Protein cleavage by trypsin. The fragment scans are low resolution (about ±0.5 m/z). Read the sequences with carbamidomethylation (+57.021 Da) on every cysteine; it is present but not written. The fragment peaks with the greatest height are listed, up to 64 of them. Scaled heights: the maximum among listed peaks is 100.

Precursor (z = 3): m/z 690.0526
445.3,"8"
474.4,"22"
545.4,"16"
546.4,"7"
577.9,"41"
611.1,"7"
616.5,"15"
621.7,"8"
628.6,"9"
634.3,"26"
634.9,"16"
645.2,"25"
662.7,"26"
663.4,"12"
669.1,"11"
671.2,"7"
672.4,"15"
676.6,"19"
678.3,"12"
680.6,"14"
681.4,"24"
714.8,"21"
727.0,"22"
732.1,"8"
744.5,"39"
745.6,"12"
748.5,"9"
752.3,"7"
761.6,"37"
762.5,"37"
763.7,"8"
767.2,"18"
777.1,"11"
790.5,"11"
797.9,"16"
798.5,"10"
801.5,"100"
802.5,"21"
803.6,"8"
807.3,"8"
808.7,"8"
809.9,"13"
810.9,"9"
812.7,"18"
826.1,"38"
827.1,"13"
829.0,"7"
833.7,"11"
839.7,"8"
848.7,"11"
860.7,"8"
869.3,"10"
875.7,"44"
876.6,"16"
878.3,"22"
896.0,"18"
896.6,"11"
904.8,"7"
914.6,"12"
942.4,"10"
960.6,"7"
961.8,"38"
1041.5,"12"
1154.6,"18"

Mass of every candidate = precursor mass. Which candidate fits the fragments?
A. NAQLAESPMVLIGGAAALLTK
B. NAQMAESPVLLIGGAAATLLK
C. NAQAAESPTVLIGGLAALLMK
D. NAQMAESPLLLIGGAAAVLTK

Choice B, NAQMAESPVLLIGGAAATLLK. Ion types: b and y; matched: 12 for A, 17 for B, 4 for C and 9 for D.

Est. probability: 99%
Marked peaks: 445.3 [b4]; 474.4 [y4]; 545.4 [y5]; 546.4 [y5 13C]; 577.9 [b11^2]; 616.5 [y6]; 634.3 [b12^2]; 645.2 [b6]; 669.1 [y14^2]; 727.0 [b15^2]; 744.5 [y8]; 745.6 [y8 13C]; 777.1 [y16^2]; 797.9 [b17^2]; 801.5 [y9]; 802.5 [y9 13C]; 812.7 [y17^2]; 848.7 [b18^2]; 878.3 [y18^2]; 896.0 [b19-18^2]; 914.6 [y10]; 942.4 [y19^2]; 961.8 [b20^2]; 1041.5 [b10]; 1154.6 [b11]